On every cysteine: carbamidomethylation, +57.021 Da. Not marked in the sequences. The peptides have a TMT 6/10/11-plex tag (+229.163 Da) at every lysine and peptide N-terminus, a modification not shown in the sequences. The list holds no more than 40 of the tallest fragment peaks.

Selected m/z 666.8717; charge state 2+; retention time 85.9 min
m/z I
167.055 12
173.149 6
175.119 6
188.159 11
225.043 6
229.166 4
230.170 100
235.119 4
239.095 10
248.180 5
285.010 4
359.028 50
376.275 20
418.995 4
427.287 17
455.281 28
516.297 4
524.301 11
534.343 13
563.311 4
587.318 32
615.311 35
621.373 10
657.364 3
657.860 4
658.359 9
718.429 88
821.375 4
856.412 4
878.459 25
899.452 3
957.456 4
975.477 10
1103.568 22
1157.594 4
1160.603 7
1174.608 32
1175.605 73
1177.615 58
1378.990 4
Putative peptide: PQCPSGTK (prob. 99%)
Modified residues: only the fixed ones; Chemical formula: C51[13C]8H99N13[15N]2O17S; Calculated mass: 1331.7273 Da; Mass error: +1.1 ppm; Explained intensity: 52%; Bonds covered: 6 of 7; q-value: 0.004; Organism: Homo sapiens; Peptide ends: one end was not made by the enzyme; Order taken from the database: P1-Q2
Fragment matches: 376.275 [y1], 534.343 [y3], 621.373 [y4], 718.429 [y5], 878.459 [y6], 455.281 [b2], 615.311 [b3], 856.412 [b6], 957.456 [b7], 427.287 [a2], 587.318 [a3], 657.860 [prec-H2O²⁺], 658.359 [prec-NH3²⁺], 230.170 [intact tag]

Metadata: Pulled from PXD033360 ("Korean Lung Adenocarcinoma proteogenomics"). Taxon: Homo sapiens. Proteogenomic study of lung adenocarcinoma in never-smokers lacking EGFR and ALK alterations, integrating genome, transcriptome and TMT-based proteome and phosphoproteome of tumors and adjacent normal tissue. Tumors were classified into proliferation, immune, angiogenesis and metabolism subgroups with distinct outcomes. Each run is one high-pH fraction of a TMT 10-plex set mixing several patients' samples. Sample details: material: lung tissue; clinical group: never-smoker lung adenocarcinoma without EGFR or ALK alteration; extract: tryptic peptides, high-pH reversed-phase fraction, global proteome; fraction: 20. Cleavage enzyme: trypsin. The instrument was Q Exactive, and the fragmentation method was HCD.